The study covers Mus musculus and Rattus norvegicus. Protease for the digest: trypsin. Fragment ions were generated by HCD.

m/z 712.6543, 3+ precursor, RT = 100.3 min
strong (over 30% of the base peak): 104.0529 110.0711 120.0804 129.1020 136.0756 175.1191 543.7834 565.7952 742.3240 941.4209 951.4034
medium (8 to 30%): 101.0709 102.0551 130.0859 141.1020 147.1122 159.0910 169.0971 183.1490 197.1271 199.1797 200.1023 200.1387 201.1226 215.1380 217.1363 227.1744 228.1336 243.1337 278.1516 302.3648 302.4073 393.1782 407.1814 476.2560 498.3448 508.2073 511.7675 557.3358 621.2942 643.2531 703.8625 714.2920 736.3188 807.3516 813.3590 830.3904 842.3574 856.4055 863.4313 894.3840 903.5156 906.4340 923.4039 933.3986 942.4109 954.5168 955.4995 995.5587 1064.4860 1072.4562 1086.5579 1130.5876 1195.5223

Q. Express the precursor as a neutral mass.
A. Neutral mass: 2134.941 Da; formula: (m/z − 1.00728) × 3.

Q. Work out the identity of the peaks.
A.
mz,ion
147.1122,y1 +K
278.1516,y2 +M
393.1782,y3 +D
508.2073,y4 +D
621.2942,y5 +L
736.3188,y6 +D
807.3516,y7 +A
894.3840,y8 +S
951.4034,y9 +G
1064.4860,y10 +L
1195.5223,y11 +M
197.1271,b2 +VP
742.3240,b7
813.3590,b8 +A
941.4209,b9 +Q
1072.4562,b10 +M
129.1020,y1-H2O
130.0859,y1-NH3
933.3986,y9-H2O
923.4039,b9-H2O
200.1023,int(AQ)
643.2531,int(PTDEAE)
101.0709,immonium Q
102.0551,immonium E
104.0529,immonium M
942.4109,b9 13C

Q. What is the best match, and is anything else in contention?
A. VPTDEAEAQMLGSADLDDMK
Match confidence: 99%

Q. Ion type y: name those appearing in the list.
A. y1, y2, y3, y4, y5, y6, y7, y8, y9, y10 and y11.

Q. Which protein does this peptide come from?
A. Anion exchange protein 3 (Slc4a3, P16283, Mus musculus), residues 250 to 269; the same sequence is also encoded elsewhere (other genes: 1).

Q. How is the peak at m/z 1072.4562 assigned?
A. m/z 1072.4562 = b10; the first 10 residues (VPTDEAEAQM), charge 1+.